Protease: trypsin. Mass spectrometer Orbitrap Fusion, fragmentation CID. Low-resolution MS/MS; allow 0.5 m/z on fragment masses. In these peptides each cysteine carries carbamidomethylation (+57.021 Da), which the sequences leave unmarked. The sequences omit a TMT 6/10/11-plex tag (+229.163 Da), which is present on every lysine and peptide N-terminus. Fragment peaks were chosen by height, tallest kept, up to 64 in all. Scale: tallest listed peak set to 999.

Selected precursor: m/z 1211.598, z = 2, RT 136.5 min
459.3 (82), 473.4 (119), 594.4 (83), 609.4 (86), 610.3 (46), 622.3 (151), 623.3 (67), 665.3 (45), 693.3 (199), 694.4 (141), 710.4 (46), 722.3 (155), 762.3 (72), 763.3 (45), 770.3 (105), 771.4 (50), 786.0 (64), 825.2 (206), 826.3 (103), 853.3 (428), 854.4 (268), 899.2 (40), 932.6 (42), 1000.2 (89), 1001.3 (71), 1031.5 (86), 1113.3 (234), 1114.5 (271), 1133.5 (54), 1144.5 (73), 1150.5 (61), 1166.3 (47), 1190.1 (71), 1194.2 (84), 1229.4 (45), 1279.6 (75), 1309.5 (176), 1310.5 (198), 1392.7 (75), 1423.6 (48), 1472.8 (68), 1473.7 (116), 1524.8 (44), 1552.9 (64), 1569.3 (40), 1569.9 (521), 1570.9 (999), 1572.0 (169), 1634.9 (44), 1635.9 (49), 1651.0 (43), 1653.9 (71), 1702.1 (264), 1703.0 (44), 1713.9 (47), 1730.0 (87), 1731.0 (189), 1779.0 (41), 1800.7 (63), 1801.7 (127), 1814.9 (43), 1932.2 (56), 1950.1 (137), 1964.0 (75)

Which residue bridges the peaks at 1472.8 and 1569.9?
The gap is 97.1, which matches proline (P), residue mass 97.1.

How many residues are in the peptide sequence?
Residue count: 16.

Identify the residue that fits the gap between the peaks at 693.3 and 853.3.
The step is 160.0; cysteine (C) with carbamidomethylation has residue mass 160.0 and matches it.

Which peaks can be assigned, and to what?
770.3 = y4; 899.2 = y5 +E; 1000.2 = y6 +T; 1113.3 = y7 +L; 1472.8 = y10 +PFD; 1569.9 = y11 +P; 1730.0 = y12 +C; 1800.7 = y13 +A; 1964.0 = y14 +Y; 459.3 = b2 +TQ; 622.3 = b3 +Y; 693.3 = b4 +A; 853.3 = b5 +C; 1309.5 = b9; 594.4 = a3; 665.3 = a4; 825.2 = a5; 623.3 = b3 isotope; 771.4 = y4 isotope; 854.4 = b5 isotope; 1001.3 = y6 isotope

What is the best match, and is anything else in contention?
TQYACPPFDLTECSFK (very strong)